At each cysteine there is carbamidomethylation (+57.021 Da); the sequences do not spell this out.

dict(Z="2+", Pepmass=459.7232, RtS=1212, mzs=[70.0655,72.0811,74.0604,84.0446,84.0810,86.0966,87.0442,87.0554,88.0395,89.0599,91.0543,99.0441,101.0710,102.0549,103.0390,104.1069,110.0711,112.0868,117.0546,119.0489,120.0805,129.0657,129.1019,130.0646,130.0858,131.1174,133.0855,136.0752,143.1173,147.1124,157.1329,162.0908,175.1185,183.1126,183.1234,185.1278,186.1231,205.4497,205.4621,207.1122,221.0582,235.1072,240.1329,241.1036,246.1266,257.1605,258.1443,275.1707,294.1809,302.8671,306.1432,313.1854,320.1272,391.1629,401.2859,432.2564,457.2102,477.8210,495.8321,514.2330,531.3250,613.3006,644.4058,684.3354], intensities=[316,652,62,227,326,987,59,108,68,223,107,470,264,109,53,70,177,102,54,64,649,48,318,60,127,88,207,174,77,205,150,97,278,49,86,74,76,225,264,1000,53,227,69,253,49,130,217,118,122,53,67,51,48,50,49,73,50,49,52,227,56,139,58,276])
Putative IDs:
1) SFAVGM(+31.99)FK [good]
Elemental formula: C42H63N9O12S | Calculated monoisotopic mass: 917.4317 Da | Explained intensity: 40% | Bond coverage: 6 of 7 | Precursor neutral mass: 917.432 Da
Annotated peaks:
72.0811	imm V
84.0810	imm K-NH3
120.0805	imm F
129.1019	y1-H2O
130.0858	y1-NH3
147.1124	y1
207.1122	a2
235.1072	b2
294.1809	y2
306.1432	b3
320.1272	internal VGM(+31.99)
391.1629	internal AVGM(+31.99)
457.2102	y3
514.2330	y4
613.3006	y5
684.3354	y6

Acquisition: Source species: Mus musculus. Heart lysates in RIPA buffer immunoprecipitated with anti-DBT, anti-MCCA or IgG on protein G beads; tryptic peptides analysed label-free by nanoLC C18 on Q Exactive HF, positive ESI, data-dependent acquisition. The sample: genotype: wild type; treatment: IgG control pull-down. Digestion of the proteins employed trypsin. Fragmentation technique: HCD.